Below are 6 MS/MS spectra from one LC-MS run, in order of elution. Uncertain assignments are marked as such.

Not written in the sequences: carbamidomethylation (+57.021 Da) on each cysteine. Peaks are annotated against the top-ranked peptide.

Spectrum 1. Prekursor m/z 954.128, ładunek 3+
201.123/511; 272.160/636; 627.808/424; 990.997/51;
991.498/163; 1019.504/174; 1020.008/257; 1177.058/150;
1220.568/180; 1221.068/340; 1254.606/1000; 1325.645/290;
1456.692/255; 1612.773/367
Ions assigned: y11 = 1254.606, y11^2 = 627.808, y12 +A = 1325.645, y13 +M = 1456.692, y15 +GV = 1612.773, y19^2 = 990.997, y20^2 +G = 1019.504, y23^2 +GEE = 1177.058, y24^2 +S = 1220.568, b2 +SI = 201.123, b3 +A = 272.160, y19^2+i = 991.498, y20^2+i = 1020.008, y24^2+i = 1221.068
Best hit: SIAFSGEEGPATVGVMAPGEYEFGTAKR picked at isotope +2 90%
Modifications: none | Residues the ladder does not order: S1-I2, G6-E8, P10-V13, G14-V15, P18-R28

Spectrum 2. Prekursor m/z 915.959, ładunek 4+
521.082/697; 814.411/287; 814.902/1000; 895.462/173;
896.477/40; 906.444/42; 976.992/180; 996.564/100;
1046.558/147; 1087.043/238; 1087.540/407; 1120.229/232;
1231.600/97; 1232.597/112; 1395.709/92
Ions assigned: y8 = 996.564, y15^2 = 895.462, y16^2 +Y = 976.992, y18^2 +GY = 1087.043, y27^3 = 1087.540
Best hit: ISTPEQLKQFDAQGYYYSAEQSKPDHLVFLR picked at isotope +2 55%

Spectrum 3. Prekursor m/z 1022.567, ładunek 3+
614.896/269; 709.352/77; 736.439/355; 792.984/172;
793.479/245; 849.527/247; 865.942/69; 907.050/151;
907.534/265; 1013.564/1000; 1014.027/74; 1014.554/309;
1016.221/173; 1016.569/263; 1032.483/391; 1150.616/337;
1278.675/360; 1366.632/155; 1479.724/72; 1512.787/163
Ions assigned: y7 = 709.352, y13 = 1366.632, y14 +I = 1479.724, b11^2 = 614.896, b13^2 +QD = 736.439, b14^2 +I = 792.984, b15^2 +I = 849.527, b16^2 +D = 907.050, p-NH3^3 = 1016.221, b14^2+i = 793.479
Best hit: LVLRPLLASHKQDIIDQATEIGTADFAK picked at isotope +2 60%

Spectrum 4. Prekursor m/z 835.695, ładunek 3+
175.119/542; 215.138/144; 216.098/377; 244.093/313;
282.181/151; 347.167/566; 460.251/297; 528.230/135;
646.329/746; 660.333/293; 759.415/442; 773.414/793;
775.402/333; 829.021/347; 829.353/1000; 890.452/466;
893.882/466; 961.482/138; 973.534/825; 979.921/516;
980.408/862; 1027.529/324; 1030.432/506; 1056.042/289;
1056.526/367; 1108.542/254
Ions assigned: y1 +R = 175.119, y3 +GD = 347.167, y4 +I = 460.251, y5 +W = 646.329, y6 +L = 759.415, y7 +M = 890.452, y14^2 = 893.882, y16^2 +GD = 979.921, y17^2 +T = 1030.432, b2 +QD = 244.093, b5-NH3 = 528.230, a2 = 216.098, p-H2O^3 = 829.021, p-NH3^3 = 829.353, internal LT = 215.138
Best hit: QDSLTGDYYDCSAHMLWIGDR picked at isotope +2 99%
Modifications: only the fixed ones | Residues the ladder does not order: Q1-D2, S3-L4, G6-D7, Y8-H14, G19-D20

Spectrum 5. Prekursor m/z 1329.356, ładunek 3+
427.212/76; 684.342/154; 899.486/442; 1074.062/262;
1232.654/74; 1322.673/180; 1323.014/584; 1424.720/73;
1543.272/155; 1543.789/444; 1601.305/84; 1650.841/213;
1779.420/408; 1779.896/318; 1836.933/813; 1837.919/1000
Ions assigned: y8 = 899.486, y12 = 1424.720, y16 = 1836.933, y27^2 = 1543.789, y28^2 +D = 1601.305, y29^2 +V = 1650.841, y32^2 +SAV = 1779.420, b4 = 427.212, b7 +SAV = 684.342, b28^2 = 1543.272, p-H2O^3 = 1322.673, p-NH3^3 = 1323.014
Best hit: FAAHSAVVDLQHVLN[Deamidated]LSESKPLAMSFYQPLTQVGER picked at isotope +2 40%; else FAAHSAVVDLQ[Deamidated]HVLNLSESKPLAMSFYQPLTQVGER picked at isotope +2 15%

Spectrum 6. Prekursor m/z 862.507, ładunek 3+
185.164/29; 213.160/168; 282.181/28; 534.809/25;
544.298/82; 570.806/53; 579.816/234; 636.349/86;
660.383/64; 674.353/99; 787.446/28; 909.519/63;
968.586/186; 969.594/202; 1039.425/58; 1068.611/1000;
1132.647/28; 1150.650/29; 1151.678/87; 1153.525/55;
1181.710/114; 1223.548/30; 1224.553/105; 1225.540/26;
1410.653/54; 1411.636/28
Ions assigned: y6 = 674.353, y7 +I = 787.446, y10 +PAI = 1068.611, y10^2 = 534.809, y11 +L = 1181.710, b7-H2O = 660.383, b12-H2O^2 = 544.298, b13-H2O^2 = 579.816, b14-H2O^2 = 636.349, internal IPA = 282.181
Best hit: GHVAISIPATASALLLPAIITQAQAR picked at isotope +2 60%

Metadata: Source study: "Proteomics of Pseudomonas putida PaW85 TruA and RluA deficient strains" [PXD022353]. The sample comes from Pseudomonas putida KT2440. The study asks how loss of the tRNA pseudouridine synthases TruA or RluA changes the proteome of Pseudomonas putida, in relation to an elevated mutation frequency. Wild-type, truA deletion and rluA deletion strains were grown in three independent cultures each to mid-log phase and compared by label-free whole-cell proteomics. Experimental condition: strain: PaW85 (KT2440 isogenic); material: whole cells; genotype: rluA deletion; medium: M9 glucose + casamino acids; time: mid-log phase. Cleavage enzyme: trypsin. Recorded on LTQ Orbitrap XL.